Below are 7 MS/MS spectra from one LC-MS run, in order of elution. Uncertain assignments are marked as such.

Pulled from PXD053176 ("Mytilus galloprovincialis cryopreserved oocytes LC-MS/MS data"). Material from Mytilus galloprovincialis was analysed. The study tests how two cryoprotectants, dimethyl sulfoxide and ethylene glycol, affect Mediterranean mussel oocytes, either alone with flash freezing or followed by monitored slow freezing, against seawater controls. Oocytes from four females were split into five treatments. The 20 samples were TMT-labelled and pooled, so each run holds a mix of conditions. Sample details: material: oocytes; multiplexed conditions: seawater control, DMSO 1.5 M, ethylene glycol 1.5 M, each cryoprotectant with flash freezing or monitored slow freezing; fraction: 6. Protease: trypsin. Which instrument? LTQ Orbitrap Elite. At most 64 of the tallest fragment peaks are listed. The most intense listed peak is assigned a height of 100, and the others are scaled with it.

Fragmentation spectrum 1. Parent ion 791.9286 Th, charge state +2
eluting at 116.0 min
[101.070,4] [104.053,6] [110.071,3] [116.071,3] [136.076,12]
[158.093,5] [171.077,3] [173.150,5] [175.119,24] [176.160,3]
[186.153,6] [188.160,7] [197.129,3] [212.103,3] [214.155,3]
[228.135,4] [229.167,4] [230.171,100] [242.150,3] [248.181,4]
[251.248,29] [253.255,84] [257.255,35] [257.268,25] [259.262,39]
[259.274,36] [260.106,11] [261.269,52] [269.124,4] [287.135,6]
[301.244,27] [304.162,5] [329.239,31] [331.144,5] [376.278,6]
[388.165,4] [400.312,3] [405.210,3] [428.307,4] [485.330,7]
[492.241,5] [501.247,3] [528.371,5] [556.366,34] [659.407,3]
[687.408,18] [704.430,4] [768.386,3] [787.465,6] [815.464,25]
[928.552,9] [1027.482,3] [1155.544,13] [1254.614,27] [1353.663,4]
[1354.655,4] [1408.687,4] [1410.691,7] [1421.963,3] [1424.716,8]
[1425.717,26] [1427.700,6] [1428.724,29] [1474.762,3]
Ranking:
  [TMT6plex]-VVGAMQLYSTER - 99%
Mods: a TMT 6/10/11-plex tag on the N-terminus
Molecular formula: C66[13C]4H116N17[15N]O21S
Explained intensity: 47%
Bond coverage: 11 of 11
Protein: Clathrin heavy chain (MGAL_10B026917, A0A8B6GYC9)
Residues: 183-194
Fragment annotation:
[101.070,4][imm Q] [104.053,6][imm M] [110.071,3][?] [116.071,3][?] [136.076,12][imm Y]
[158.093,5][y_1-NH3+] [171.077,3][?] [173.150,5][?] [175.119,24][y_1+] [176.160,3][?]
[186.153,6][?] [188.160,7][?] [197.129,3][?] [212.103,3][?] [214.155,3][?]
[228.135,4][internal VGA] [229.167,4][?] [230.171,100][intact tag] [242.150,3][?] [248.181,4][?]
[251.248,29][?] [253.255,84][?] [257.255,35][?] [257.268,25][?] [259.262,39][?]
[259.274,36][?] [260.106,11][internal GAM] [261.269,52][?] [269.124,4][?] [287.135,6][y_2-NH3+]
[301.244,27][a_1+] [304.162,5][y_2+] [329.239,31][b_1+] [331.144,5][internal AMQ] [376.278,6][?]
[388.165,4][internal GAMQ] [400.312,3][a_2+] [405.210,3][y_3+] [428.307,4][b_2+] [485.330,7][b_3+]
[492.241,5][y_4+] [501.247,3][?] [528.371,5][a_4+] [556.366,34][b_4+] [659.407,3][a_5+]
[687.408,18][b_5+] [704.430,4][?] [768.386,3][y_6+] [787.465,6][a_6+] [815.464,25][b_6+]
[928.552,9][b_7+] [1027.482,3][y_8+] [1155.544,13][y_10+] [1254.614,27][y_11+] [1353.663,4][?]
[1354.655,4][?] [1408.687,4][?] [1410.691,7][?] [1421.963,3][?] [1424.716,8][?]
[1425.717,26][?] [1427.700,6][?] [1428.724,29][?] [1474.762,3][?]

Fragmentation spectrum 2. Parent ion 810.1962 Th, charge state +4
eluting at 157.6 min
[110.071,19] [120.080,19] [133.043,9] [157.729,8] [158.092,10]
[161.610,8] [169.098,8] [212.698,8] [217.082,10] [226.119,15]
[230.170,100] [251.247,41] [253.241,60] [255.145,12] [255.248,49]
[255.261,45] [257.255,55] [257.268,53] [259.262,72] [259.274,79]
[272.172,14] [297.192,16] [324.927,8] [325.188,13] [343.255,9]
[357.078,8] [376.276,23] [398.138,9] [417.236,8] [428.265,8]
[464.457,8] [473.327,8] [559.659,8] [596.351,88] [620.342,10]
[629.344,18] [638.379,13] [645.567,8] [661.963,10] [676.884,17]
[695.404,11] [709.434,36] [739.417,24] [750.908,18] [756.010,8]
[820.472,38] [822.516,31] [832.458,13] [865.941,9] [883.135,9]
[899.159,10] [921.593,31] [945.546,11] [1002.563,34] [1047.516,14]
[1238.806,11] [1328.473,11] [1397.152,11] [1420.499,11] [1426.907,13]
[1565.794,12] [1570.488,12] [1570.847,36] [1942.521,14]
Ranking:
  [TMT6plex]-AHVTGHLGPASLEAC[Carbamidomethyl]LTDASVVLIPAGVPR - 90%
Mods: a TMT 6/10/11-plex tag on the N-terminus and carbamidomethylation on C15
Molecular formula: C140[13C]4H238N39[15N]O42S
Explained intensity: 40%
Bond coverage: 14 of 29
Protein: Malate dehydrogenase (MGAL_10B042068, A0A8B6C2Y2)
Residues: 79-108
Fragment annotation:
[110.071,19][imm H] [120.080,19][?] [133.043,9][imm C(cam)] [157.729,8][?] [158.092,10][y_1-NH3+]
[161.610,8][?] [169.098,8][?] [212.698,8][?] [217.082,10][?] [226.119,15][internal GPA]
[230.170,100][intact tag] [251.247,41][?] [253.241,60][?] [255.145,12][y_2-NH3+] [255.248,49][?]
[255.261,45][?] [257.255,55][?] [257.268,53][?] [259.262,72][?] [259.274,79][?]
[272.172,14][y_2+] [297.192,16][?] [324.927,8][?] [325.188,13][internal PAGV] [343.255,9][?]
[357.078,8][?] [376.276,23][?] [398.138,9][?] [417.236,8][?] [428.265,8][y_4+]
[464.457,8][?] [473.327,8][?] [559.659,8][?] [596.351,88][y_6+] [620.342,10][b_11-H2O++]
[629.344,18][b_11++] [638.379,13][b_4+] [645.567,8][?] [661.963,10][?] [676.884,17][b_12-H2O++]
[695.404,11][b_5+] [709.434,36][y_7+] [739.417,24][?] [750.908,18][?] [756.010,8][?]
[820.472,38][?] [822.516,31][y_8+] [832.458,13][b_6+] [865.941,9][b_15++] [883.135,9][?]
[899.159,10][?] [921.593,31][y_9+] [945.546,11][b_7+] [1002.563,34][b_8+] [1047.516,14][?]
[1238.806,11][?] [1328.473,11][?] [1397.152,11][?] [1420.499,11][?] [1426.907,13][?]
[1565.794,12][?] [1570.488,12][?] [1570.847,36][b_14+] [1942.521,14][?]

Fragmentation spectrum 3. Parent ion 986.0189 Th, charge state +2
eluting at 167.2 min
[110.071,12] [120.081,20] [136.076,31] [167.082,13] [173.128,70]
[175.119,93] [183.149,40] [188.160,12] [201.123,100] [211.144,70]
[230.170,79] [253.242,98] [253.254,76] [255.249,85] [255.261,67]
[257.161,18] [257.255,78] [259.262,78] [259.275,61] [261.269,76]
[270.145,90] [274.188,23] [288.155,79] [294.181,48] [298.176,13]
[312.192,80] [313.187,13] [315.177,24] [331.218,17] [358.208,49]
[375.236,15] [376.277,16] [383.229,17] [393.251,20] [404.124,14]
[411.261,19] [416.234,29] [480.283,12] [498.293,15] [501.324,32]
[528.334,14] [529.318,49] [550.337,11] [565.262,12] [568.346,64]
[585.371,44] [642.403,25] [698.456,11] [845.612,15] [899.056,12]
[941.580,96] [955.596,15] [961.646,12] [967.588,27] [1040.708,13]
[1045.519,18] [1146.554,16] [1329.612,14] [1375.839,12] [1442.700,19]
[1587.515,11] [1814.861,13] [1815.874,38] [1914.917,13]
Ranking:
  [TMT6plex]-EGLIC[Carbamidomethyl]NETLGYFLGR - 90%
Mods: a TMT 6/10/11-plex tag on the N-terminus and carbamidomethylation on C5
Molecular formula: C85[13C]4H140N21[15N]O26S
Explained intensity: 17%
Bond coverage: 5 of 14
Protein: Glycine--tRNA ligase (MGAL_10B063688, A0A8B6D126)
Residues: 400-414
Fragment annotation:
[110.071,12][?] [120.081,20][imm F] [136.076,31][imm Y] [167.082,13][?] [173.128,70][?]
[175.119,93][y_1+] [183.149,40][?] [188.160,12][?] [201.123,100][?] [211.144,70][?]
[230.170,79][intact tag] [253.242,98][?] [253.254,76][?] [255.249,85][?] [255.261,67][?]
[257.161,18][?] [257.255,78][?] [259.262,78][?] [259.275,61][?] [261.269,76][?]
[270.145,90][?] [274.188,23][?] [288.155,79][?] [294.181,48][?] [298.176,13][?]
[312.192,80][?] [313.187,13][?] [315.177,24][?] [331.218,17][a_1+] [358.208,49][?]
[375.236,15][?] [376.277,16][?] [383.229,17][?] [393.251,20][?] [404.124,14][?]
[411.261,19][?] [416.234,29][b_2+] [480.283,12][?] [498.293,15][?] [501.324,32][a_3+]
[528.334,14][?] [529.318,49][b_3+] [550.337,11][?] [565.262,12][?] [568.346,64][?]
[585.371,44][?] [642.403,25][b_4+] [698.456,11][?] [845.612,15][?] [899.056,12][?]
[941.580,96][?] [955.596,15][?] [961.646,12][?] [967.588,27][?] [1040.708,13][?]
[1045.519,18][b_7+] [1146.554,16][?] [1329.612,14][?] [1375.839,12][?] [1442.700,19][y_12+]
[1587.515,11][?] [1814.861,13][?] [1815.874,38][?] [1914.917,13][?]

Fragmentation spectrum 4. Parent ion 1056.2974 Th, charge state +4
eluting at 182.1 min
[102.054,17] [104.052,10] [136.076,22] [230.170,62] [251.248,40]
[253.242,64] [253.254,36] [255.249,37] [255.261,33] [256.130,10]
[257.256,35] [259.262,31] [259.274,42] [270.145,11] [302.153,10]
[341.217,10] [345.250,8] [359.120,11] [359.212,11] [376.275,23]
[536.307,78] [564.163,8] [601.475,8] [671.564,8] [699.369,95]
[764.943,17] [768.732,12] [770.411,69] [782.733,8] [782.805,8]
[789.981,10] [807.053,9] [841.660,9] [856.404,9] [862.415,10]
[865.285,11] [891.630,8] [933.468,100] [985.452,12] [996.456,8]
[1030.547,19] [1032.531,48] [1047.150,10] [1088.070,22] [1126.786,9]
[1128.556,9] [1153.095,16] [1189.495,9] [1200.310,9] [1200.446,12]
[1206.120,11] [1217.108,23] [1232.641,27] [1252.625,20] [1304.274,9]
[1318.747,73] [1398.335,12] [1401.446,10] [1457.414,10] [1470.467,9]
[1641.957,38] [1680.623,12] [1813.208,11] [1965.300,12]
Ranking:
  [TMT6plex]-EM[Oxidation]LNEVK[TMT6plex]PLISSEDNEEAMLGVSSLVYAYC[Carbamidomethyl]K[TMT6plex] - 90%
Mods: a TMT 6/10/11-plex tag on the N-terminus, oxidation on M2, a TMT 6/10/11-plex tag on K7, carbamidomethylation on C30 and a TMT 6/10/11-plex tag on K31
Molecular formula: C176[13C]12H304N39[15N]3O60S3
Explained intensity: 51%
Bond coverage: 13 of 30
Protein: Vitellogenin domain-containing protein (MGAL_10B076141, A0A8B6HLJ4)
Residues: 424-454
Fragment annotation:
[102.054,17][imm E] [104.052,10][imm M] [136.076,22][imm Y] [230.170,62][intact tag] [251.248,40][?]
[253.242,64][?] [253.254,36][?] [255.249,37][?] [255.261,33][?] [256.130,10][?]
[257.256,35][?] [259.262,31][?] [259.274,42][?] [270.145,11][?] [302.153,10][internal MLG]
[341.217,10][?] [345.250,8][?] [359.120,11][internal EDN] [359.212,11][b_1+] [376.275,23][y_1+]
[536.307,78][y_2+] [564.163,8][?] [601.475,8][?] [671.564,8][?] [699.369,95][y_3+]
[764.943,17][b_9++] [768.732,12][?] [770.411,69][y_4+] [782.733,8][?] [782.805,8][?]
[789.981,10][?] [807.053,9][?] [841.660,9][?] [856.404,9][?] [862.415,10][b_5+]
[865.285,11][?] [891.630,8][?] [933.468,100][y_5+] [985.452,12][?] [996.456,8][?]
[1030.547,19][b_14++] [1032.531,48][y_6+] [1047.150,10][?] [1088.070,22][?] [1126.786,9][?]
[1128.556,9][?] [1153.095,16][?] [1189.495,9][?] [1200.310,9][?] [1200.446,12][?]
[1206.120,11][?] [1217.108,23][?] [1232.641,27][y_8+] [1252.625,20][?] [1304.274,9][?]
[1318.747,73][b_7+] [1398.335,12][?] [1401.446,10][?] [1457.414,10][?] [1470.467,9][?]
[1641.957,38][b_10+] [1680.623,12][?] [1813.208,11][?] [1965.300,12][?]

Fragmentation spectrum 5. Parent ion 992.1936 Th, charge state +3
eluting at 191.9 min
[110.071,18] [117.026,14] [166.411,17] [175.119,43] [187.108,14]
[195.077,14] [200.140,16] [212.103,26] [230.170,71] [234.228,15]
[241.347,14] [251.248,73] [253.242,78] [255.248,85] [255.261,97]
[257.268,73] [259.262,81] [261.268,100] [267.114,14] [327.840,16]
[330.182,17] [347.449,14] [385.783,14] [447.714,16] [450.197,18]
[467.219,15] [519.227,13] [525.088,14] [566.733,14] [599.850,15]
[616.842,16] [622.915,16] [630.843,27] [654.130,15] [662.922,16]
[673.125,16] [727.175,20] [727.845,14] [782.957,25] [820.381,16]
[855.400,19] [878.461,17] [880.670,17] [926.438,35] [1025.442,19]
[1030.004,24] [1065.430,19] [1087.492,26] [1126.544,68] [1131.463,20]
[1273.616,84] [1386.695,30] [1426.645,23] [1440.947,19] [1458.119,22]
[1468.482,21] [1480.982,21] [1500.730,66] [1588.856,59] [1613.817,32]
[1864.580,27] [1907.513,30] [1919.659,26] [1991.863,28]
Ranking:
  [TMT6plex]-GGTK[TMT6plex]DVDETLNIFSLASGLMYER - 90%
Mods: a TMT 6/10/11-plex tag on the N-terminus and a TMT 6/10/11-plex tag on K4
Molecular formula: C125[13C]8H214N30[15N]2O42S
Explained intensity: 29%
Bond coverage: 10 of 22
Protein: UDP-glucose:glycoprotein glucosyltransferase (MGAL_10B055210, A0A8B6CDP2)
Residues: 1216-1238
Fragment annotation:
[110.071,18][?] [117.026,14][?] [166.411,17][?] [175.119,43][y_1+] [187.108,14][?]
[195.077,14][?] [200.140,16][?] [212.103,26][?] [230.170,71][intact tag] [234.228,15][?]
[241.347,14][?] [251.248,73][?] [253.242,78][?] [255.248,85][?] [255.261,97][?]
[257.268,73][?] [259.262,81][?] [261.268,100][?] [267.114,14][?] [327.840,16][?]
[330.182,17][?] [347.449,14][?] [385.783,14][?] [447.714,16][?] [450.197,18][y_3-NH3+]
[467.219,15][y_3+] [519.227,13][?] [525.088,14][?] [566.733,14][?] [599.850,15][?]
[616.842,16][?] [622.915,16][?] [630.843,27][b_8++] [654.130,15][?] [662.922,16][?]
[673.125,16][?] [727.175,20][?] [727.845,14][?] [782.957,25][?] [820.381,16][?]
[855.400,19][y_7+] [878.461,17][?] [880.670,17][?] [926.438,35][y_8+] [1025.442,19][?]
[1030.004,24][?] [1065.430,19][?] [1087.492,26][?] [1126.544,68][y_10+] [1131.463,20][?]
[1273.616,84][y_11+] [1386.695,30][y_12+] [1426.645,23][?] [1440.947,19][?] [1458.119,22][?]
[1468.482,21][?] [1480.982,21][?] [1500.730,66][y_13+] [1588.856,59][b_11+] [1613.817,32][y_14+]
[1864.580,27][?] [1907.513,30][?] [1919.659,26][?] [1991.863,28][?]

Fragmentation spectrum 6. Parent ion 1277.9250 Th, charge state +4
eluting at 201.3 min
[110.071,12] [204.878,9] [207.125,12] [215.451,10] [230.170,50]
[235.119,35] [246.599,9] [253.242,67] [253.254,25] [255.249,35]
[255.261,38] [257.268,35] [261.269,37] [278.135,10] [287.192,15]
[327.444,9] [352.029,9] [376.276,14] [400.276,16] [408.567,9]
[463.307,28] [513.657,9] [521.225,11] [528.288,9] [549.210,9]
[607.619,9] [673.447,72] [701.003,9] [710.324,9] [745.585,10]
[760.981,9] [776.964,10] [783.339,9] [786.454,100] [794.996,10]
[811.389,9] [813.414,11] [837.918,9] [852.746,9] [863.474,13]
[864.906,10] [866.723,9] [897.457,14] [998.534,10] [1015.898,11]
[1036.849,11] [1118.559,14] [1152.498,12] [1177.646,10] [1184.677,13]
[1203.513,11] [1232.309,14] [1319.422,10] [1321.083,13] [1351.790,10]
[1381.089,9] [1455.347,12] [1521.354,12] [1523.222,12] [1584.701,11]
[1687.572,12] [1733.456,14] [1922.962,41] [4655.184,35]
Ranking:
  [TMT6plex]-GLLSADPDC[Carbamidomethyl]K[TMT6plex]YDELIEINLSELEPHVNGPFTPDLANPISK[TMT6plex] - 60%
Fragment annotation:
[110.071,12][imm H] [204.878,9][?] [207.125,12][?] [215.451,10][?] [230.170,50][intact tag]
[235.119,35][?] [246.599,9][?] [253.242,67][?] [253.254,25][?] [255.249,35][?]
[255.261,38][?] [257.268,35][?] [261.269,37][?] [278.135,10][?] [287.192,15][b_1+]
[327.444,9][?] [352.029,9][?] [376.276,14][y_1+] [400.276,16][b_2+] [408.567,9][?]
[463.307,28][y_2+] [513.657,9][?] [521.225,11][internal YDEL] [528.288,9][?] [549.210,9][?]
[607.619,9][?] [673.447,72][y_4+] [701.003,9][?] [710.324,9][?] [745.585,10][?]
[760.981,9][?] [776.964,10][?] [783.339,9][?] [786.454,100][b_6+] [794.996,10][?]
[811.389,9][?] [813.414,11][?] [837.918,9][?] [852.746,9][?] [863.474,13][?]
[864.906,10][?] [866.723,9][?] [897.457,14][b_12++] [998.534,10][b_8+] [1015.898,11][?]
[1036.849,11][?] [1118.559,14][?] [1152.498,12][?] [1177.646,10][?] [1184.677,13][?]
[1203.513,11][?] [1232.309,14][?] [1319.422,10][?] [1321.083,13][?] [1351.790,10][?]
[1381.089,9][?] [1455.347,12][?] [1521.354,12][?] [1523.222,12][?] [1584.701,11][?]
[1687.572,12][?] [1733.456,14][?] [1922.962,41][b_13+] [4655.184,35][?]

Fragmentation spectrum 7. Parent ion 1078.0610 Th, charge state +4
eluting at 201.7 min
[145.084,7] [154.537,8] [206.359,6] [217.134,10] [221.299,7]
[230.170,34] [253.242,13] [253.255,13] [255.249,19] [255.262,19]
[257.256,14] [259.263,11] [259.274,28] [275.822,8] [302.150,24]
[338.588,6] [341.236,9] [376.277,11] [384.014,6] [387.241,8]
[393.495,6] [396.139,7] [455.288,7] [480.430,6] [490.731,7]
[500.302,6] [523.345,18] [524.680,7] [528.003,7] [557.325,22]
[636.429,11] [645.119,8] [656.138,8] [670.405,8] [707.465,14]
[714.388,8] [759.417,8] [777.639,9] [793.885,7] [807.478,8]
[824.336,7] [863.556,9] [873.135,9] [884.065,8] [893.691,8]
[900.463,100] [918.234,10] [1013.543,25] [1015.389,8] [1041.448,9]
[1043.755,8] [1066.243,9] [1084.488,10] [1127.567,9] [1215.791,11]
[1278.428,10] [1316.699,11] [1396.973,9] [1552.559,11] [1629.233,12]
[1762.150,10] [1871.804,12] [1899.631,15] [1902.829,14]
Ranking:
  [TMT6plex]-AAQGIDDIPFGITSNTDIFK[TMT6plex]EYEMESDGVALFK[TMT6plex] - 90%
Mods: a TMT 6/10/11-plex tag on the N-terminus, a TMT 6/10/11-plex tag on K20 and a TMT 6/10/11-plex tag on K33
Molecular formula: C186[13C]12H305N40[15N]3O61S
Explained intensity: 36%
Bond coverage: 10 of 32
Fragment annotation:
[145.084,7][?] [154.537,8][?] [206.359,6][?] [217.134,10][?] [221.299,7][?]
[230.170,34][intact tag] [253.242,13][?] [253.255,13][?] [255.249,19][?] [255.262,19][?]
[257.256,14][?] [259.263,11][?] [259.274,28][?] [275.822,8][?] [302.150,24][internal PFG]
[338.588,6][?] [341.236,9][?] [376.277,11][y_1+] [384.014,6][?] [387.241,8][?]
[393.495,6][?] [396.139,7][?] [455.288,7][?] [480.430,6][?] [490.731,7][?]
[500.302,6][b_3+] [523.345,18][y_2+] [524.680,7][?] [528.003,7][?] [557.325,22][b_4+]
[636.429,11][y_3+] [645.119,8][?] [656.138,8][?] [670.405,8][b_5+] [707.465,14][y_4+]
[714.388,8][?] [759.417,8][?] [777.639,9][?] [793.885,7][?] [807.478,8][?]
[824.336,7][?] [863.556,9][y_6+] [873.135,9][?] [884.065,8][?] [893.691,8][?]
[900.463,100][b_7+] [918.234,10][?] [1013.543,25][b_8+] [1015.389,8][?] [1041.448,9][?]
[1043.755,8][?] [1066.243,9][?] [1084.488,10][?] [1127.567,9][?] [1215.791,11][?]
[1278.428,10][?] [1316.699,11][?] [1396.973,9][?] [1552.559,11][?] [1629.233,12][?]
[1762.150,10][?] [1871.804,12][?] [1899.631,15][?] [1902.829,14][?]